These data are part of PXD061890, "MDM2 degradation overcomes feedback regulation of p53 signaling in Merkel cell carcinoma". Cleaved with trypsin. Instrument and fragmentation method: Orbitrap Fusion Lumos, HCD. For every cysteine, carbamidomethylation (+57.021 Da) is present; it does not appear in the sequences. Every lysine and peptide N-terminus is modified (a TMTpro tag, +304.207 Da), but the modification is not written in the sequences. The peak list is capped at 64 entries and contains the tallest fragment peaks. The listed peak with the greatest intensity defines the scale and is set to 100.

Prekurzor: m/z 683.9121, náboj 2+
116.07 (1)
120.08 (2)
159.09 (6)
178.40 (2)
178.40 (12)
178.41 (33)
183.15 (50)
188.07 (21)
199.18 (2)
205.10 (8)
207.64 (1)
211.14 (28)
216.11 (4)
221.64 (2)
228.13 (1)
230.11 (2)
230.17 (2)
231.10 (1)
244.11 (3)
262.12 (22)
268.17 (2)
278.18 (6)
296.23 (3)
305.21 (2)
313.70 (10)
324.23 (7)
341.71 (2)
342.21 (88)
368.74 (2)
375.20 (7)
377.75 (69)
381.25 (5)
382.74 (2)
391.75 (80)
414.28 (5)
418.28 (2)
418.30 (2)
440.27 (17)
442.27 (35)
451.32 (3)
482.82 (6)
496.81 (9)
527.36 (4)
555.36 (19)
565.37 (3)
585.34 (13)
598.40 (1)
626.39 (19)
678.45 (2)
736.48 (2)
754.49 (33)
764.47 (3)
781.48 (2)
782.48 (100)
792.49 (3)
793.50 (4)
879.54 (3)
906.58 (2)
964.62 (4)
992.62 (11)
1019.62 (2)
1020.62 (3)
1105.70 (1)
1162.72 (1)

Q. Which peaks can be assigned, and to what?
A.
y1	205.10
y2	262.12
y3	375.20
y5	585.34
b1	442.27
b2	555.36
b3	626.39
b5	782.48
b5++	391.75
b6	879.54
b6++	440.27
b7	992.62
b7++	496.81
b8	1105.70
b9	1162.72
y2-H2O	244.11
b5-H2O	764.47
b5-H2O++	382.74
a1	414.28
a2	527.36
a3	598.40
a5	754.49
a7	964.62
internal-PL-CO	183.15
internal-PL	211.14
internal-AGV	228.13
internal-PLI	324.23
internal-PLIG	381.25
imm(W)	159.09
whole tag	305.21

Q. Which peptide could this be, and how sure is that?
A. HLAGVPLIGW
Estimated probability: 99%

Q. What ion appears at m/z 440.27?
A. m/z 440.27 corresponds to b6++, i.e. the first 6 residues (HLAGVP), charge 2+.

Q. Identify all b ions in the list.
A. b1, b2, b3, b5, b6, b7, b8 and b9.

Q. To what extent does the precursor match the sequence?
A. The computed m/z is 683.9119; the error is therefore +0.2 ppm.